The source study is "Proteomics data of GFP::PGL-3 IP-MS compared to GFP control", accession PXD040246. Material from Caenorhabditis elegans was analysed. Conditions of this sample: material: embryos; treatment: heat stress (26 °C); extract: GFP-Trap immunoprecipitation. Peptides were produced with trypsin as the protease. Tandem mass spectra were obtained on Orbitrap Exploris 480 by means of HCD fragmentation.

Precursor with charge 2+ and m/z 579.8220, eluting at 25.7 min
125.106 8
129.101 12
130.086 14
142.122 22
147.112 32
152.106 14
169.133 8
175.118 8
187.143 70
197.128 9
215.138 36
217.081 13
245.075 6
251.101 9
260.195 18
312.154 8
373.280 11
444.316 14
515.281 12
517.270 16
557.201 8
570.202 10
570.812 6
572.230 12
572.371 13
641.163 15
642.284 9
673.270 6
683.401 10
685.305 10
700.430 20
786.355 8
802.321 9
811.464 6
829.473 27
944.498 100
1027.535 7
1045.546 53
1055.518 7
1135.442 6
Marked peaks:
y1	147.112
y2	260.195
y3	373.280
y4	444.316
y5	572.371
y6	700.430
y7	829.473
y8	944.498
y9	1045.546
b2	215.138
b7	786.355
y1-H2O	129.101
y1-NH3	130.086
y6-NH3	683.401
y7-H2O	811.464
y9-H2O	1027.535
b2-H2O	197.128
b3-H2O	312.154
a2	187.143
precursor-H2O 2+	570.812
TD internal	217.081
DE internal	245.075
Peptide: LTDEQQALIK
Confidence in the match: confident
Modifications: none | Molecular formula: C50H87N13O18 | Monoisotopic mass: 1157.6292 Da | Mass error: +0.2 ppm | Intensity explained: 72% | Bond coverage: 9 of 9 | Protein: Dicer-related helicase (drh-1, G5EDI8) | Protein positions: 927-936 | Observed mass: 1157.629 Da | Residues the ladder does not order: none